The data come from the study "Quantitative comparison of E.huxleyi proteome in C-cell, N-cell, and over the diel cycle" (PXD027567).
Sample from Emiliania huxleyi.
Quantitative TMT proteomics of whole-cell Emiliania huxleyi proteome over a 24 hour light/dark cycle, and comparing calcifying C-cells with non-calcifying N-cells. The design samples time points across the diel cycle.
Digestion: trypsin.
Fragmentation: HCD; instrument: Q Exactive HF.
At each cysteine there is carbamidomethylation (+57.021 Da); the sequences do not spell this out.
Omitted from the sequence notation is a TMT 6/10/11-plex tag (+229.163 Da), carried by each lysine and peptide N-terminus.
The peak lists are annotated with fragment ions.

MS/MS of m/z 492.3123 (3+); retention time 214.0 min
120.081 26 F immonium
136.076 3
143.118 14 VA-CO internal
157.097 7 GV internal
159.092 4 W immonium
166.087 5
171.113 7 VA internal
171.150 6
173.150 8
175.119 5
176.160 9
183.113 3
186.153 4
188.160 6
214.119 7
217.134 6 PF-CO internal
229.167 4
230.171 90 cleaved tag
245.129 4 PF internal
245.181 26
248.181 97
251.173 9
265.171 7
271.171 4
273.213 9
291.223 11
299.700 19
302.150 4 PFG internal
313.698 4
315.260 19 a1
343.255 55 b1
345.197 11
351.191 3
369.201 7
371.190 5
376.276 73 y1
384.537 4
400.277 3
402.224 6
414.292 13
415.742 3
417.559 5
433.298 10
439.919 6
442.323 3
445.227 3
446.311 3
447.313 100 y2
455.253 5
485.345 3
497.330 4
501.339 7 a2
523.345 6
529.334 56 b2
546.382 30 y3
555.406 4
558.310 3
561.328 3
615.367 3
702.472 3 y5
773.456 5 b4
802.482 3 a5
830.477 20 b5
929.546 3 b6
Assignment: LWPFGVVAK, probability 0.99
Modifications: only the fixed ones
Monoisotopic mass: 1473.9114 Da
Backbone bonds with an ion: 7 of 8
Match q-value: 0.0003